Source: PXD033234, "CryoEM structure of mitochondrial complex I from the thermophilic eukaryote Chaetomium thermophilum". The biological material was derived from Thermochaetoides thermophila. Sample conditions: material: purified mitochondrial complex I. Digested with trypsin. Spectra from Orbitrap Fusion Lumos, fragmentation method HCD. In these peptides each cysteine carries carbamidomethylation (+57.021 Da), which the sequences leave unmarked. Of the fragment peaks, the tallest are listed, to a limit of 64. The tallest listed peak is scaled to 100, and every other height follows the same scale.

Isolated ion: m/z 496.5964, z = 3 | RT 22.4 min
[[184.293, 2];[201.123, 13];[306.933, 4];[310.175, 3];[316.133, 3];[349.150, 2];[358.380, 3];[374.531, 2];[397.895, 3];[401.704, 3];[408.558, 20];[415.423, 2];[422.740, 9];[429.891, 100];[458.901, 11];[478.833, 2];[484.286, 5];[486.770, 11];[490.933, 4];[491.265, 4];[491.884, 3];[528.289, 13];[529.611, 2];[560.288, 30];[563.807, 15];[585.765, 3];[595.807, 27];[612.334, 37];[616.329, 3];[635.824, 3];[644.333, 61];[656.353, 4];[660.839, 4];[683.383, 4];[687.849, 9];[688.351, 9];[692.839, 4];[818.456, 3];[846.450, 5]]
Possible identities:
* LSPAM[Oxidation]QGVAARQSR: good
Mods: oxidation on M5 | Monoisotopic mass: 1486.7674 Da | Bonds covered: 6 of 13 | Protein: NADH-ubiquinone oxidoreductase-like protein (CTHT_0011100, G0S0S8) | Location: 131-144 | Species: Chaetomium thermophilum | Order not shown by the fragments: G7-R14
Interpreted peaks: b_2 at 201.123 | int. PAM[Oxidation] at 316.133 | y_8++ at 422.740 | y_12+++ at 429.891 | y_13+++ at 458.901 | y_9++ at 486.770 | y_10-CH4SO++ at 528.289 | y_10++ at 560.288 | y_11-CH4SO++ at 563.807 | y_11++ at 595.807 | y_12-CH4SO++ at 612.334 | y_12-NH3++ at 635.824 | y_12++ at 644.333 | y_13++ at 687.849 | y_13++ iso1 at 688.351